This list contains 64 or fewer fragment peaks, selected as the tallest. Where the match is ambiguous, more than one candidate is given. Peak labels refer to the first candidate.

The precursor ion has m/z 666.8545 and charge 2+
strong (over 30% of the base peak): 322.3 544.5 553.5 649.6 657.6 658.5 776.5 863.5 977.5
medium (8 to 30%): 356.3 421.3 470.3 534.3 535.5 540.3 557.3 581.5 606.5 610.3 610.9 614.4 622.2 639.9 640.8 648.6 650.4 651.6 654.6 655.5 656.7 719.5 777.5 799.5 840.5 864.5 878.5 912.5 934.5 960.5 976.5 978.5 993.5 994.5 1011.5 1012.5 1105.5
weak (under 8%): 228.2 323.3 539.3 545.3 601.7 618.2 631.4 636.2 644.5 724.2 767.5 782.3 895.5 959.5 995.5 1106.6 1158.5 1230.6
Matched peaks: b2 at 228.2, y2 at 322.3, b3 at 356.3, y3 at 421.3, b4 at 470.3, y4 at 534.3, y4 isotope at 535.5, b5-H2O at 539.3, b5-NH3 at 540.3, y10-H2O²⁺ at 544.5, y10²⁺ at 553.5, b5 at 557.3, y11²⁺ at 610.3, b6 at 614.4, y5-H2O at 644.5, precursor-H2O²⁺ at 657.6, y6 at 719.5, y7 at 776.5, y7 isotope at 777.5, b8-NH3 at 782.3, b8 at 799.5, y8 at 863.5, y8 isotope at 864.5, b9-NH3 at 895.5, b9 at 912.5, y9-H2O at 959.5, y9-NH3 at 960.5, y9 at 977.5, y9 isotope at 978.5, b10-H2O at 993.5, b10-NH3 at 994.5, b10-NH3 isotope at 995.5, b10 at 1011.5, b10 isotope at 1012.5, y10 at 1105.5, y10 isotope at 1106.6, b11 at 1158.5
Suggested sequence: LNQNSGGQLVFR, 0.99
Chemical formula: C57H93N19O18
Calculated monoisotopic mass: 1331.6946 Da
Matched intensity: 63%
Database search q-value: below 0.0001
Observed mass: 1331.694 Da

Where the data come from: Sample species: Magallana gigas. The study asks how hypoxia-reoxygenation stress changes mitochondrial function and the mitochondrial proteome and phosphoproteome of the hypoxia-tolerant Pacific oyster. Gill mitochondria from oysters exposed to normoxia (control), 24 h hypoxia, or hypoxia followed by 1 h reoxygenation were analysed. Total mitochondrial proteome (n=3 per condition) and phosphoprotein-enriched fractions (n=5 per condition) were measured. Conditions of this sample: material: gill mitochondria; extract: phosphoprotein-enriched mitochondrial proteins. The proteins underwent trypsin digestion. Fragments were measured at unit resolution, so match them within 0.5 m/z.